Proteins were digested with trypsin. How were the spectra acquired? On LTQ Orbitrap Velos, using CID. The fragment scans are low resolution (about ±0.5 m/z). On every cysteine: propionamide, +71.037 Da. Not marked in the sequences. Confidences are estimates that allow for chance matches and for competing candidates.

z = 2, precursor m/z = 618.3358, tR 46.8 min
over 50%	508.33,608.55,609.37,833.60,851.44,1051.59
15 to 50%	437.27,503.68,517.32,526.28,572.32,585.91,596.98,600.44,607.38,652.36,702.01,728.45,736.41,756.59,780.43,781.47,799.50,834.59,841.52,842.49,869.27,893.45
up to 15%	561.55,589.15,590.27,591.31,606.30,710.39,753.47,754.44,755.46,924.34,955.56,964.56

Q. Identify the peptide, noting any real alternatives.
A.
1. LASLDEVAYVR (prob. 0.99)

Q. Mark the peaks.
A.
* 437.27 = y3
* 508.33 = y4
* 607.38 = y5
* 736.41 = y6
* 851.44 = y7
* 964.56 = y8
* 1051.59 = y9
* 526.28 = y9 2+
* 728.45 = b7
* 799.50 = b8
* 710.39 = b7-H2O
* 609.37 = prec-H2O 2+

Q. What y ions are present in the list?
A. y3, y4, y5, y6, y7, y8 and y9.

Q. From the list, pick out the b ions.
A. b7 and b8.